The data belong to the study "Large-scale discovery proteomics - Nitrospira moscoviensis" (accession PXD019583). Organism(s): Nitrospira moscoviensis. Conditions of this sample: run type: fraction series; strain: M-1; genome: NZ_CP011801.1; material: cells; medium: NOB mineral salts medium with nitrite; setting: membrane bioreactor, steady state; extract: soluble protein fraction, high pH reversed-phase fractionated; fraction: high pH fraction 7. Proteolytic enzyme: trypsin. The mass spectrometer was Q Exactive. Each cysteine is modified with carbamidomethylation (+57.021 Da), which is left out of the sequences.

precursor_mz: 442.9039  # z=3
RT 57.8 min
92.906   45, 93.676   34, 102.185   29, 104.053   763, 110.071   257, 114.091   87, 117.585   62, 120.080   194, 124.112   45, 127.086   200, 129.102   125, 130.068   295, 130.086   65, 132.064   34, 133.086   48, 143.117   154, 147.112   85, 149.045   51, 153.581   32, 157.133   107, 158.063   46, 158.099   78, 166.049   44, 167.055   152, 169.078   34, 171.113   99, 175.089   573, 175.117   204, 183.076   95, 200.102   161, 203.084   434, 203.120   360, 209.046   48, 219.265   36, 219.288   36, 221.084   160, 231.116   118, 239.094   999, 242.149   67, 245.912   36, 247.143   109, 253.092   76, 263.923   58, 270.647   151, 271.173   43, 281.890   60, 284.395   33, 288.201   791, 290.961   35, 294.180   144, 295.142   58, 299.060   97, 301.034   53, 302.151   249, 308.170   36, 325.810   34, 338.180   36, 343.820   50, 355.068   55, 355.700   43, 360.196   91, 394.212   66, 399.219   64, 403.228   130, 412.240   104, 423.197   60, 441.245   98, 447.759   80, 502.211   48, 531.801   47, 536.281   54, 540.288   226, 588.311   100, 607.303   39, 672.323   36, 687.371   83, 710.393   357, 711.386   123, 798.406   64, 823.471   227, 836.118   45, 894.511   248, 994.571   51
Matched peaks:
y2 288.201
immonium M 104.053
a2 175.089
b2 203.084
int. MV-CO 203.120
y6 710.393
immonium H 110.071
int. AMV 302.151
y8 894.511
y7 823.471
y4 540.288
y1 175.117
int. VA-CO 143.117
y4 2+ 270.647
y3 403.228
int. MV 231.116
y7 2+ 412.240
int. VA 171.113
y8 2+ 447.759
int. HD 253.092
int. ALG 242.149
int. GIHD 423.197
y6 2+ 355.700
y2-NH3 271.173
int. GIH 308.170
Rank 1: MAMVALGIHDIR (prob. 98%)
Modifications: none
Molecular formula: C57H99N17O15S2
Calculated monoisotopic mass: 1325.6948 Da
Mass error: -3.7 ppm
Bonds covered: 8 of 11
Measured neutral mass: 1325.690 Da